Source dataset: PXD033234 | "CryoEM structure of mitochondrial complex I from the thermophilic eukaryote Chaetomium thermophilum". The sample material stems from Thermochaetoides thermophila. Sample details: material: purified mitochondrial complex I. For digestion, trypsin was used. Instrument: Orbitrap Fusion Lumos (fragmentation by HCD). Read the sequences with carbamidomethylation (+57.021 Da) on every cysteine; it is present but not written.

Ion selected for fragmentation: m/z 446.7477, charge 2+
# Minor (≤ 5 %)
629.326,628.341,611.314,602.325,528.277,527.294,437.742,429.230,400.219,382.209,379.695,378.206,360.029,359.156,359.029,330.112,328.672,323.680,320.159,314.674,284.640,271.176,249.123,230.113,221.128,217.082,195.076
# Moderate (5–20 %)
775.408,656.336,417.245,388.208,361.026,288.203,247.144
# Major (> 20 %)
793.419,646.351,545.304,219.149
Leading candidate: VFTQEIR (confidence 0.99)
Theoretical neutral mass: 891.4814 Da
Mass error: -0.6 ppm
Backbone bonds with an ion: 5 of 6
Protein match: V-type proton ATPase subunit a (CTHT_0006730, G0RYH7)
Residues: 54-60
Observed mass: 891.481 Da
Stretches of unproven order: I6-R7
Ions assigned: a2 = 219.149, internal FT-28 = 221.128, internal TQ = 230.113, b2 = 247.144, internal FT = 249.123, y2-17 = 271.176, y2 = 288.203, y5-18^2+ = 314.674, y5^2+ = 323.680, internal TQE = 359.156, y6-18^2+ = 388.208, y3-17 = 400.219, y3 = 417.245, precursor-18^2+ = 437.742, y4-18 = 527.294, y4-17 = 528.277, y4 = 545.304, y5-18 = 628.341, y5-17 = 629.326, y5 = 646.351, y6-18 = 775.408, y6 = 793.419